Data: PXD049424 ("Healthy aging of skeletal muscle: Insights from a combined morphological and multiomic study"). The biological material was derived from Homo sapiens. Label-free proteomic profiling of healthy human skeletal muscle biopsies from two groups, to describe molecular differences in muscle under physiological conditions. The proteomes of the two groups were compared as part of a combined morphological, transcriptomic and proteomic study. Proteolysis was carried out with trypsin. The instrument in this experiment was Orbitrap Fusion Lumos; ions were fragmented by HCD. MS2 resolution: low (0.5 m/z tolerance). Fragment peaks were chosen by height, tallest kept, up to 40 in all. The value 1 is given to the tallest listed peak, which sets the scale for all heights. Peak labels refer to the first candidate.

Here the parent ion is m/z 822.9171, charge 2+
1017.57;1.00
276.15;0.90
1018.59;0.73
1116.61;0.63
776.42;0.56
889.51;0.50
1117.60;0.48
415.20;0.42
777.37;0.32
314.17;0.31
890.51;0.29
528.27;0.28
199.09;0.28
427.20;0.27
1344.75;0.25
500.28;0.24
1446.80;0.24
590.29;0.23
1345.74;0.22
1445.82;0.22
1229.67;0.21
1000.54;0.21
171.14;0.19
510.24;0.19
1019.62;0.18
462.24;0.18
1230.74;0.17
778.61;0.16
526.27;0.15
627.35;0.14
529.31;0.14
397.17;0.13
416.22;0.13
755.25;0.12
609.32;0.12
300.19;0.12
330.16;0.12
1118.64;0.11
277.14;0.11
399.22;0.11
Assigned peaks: 1017.57 -> y8, 276.15 -> y2, 1018.59 -> y8 isotope, 1116.61 -> y9, 776.42 -> y6, 889.51 -> y7, 1117.60 -> y9 isotope, 415.20 -> b4, 777.37 -> y6 isotope, 890.51 -> y7 isotope, 528.27 -> b5, 199.09 -> b2, 1344.75 -> y11, 500.28 -> a5, 1446.80 -> y12 isotope, 590.29 -> y5, 1345.74 -> y11 isotope, 1445.82 -> y12, 1229.67 -> y10, 1000.54 -> y8-NH3, 171.14 -> a2, 510.24 -> b5-H2O, 462.24 -> y4, 1230.74 -> y10 isotope, 627.35 -> b6, 397.17 -> b4-H2O, 416.22 -> b4 isotope, 609.32 -> b6-H2O, 300.19 -> b3
Best hit: TPTDLVQLWQADTR via the M+1 peak (confidence 0.85)
Theoretical neutral mass: 1642.8315 Da
Matched intensity: 84%
Species: Homo sapiens
Measured neutral mass: 1643.820 Da (M+1 peak)
Residues the ladder does not order: T1-P2, A11-D12, T13-R14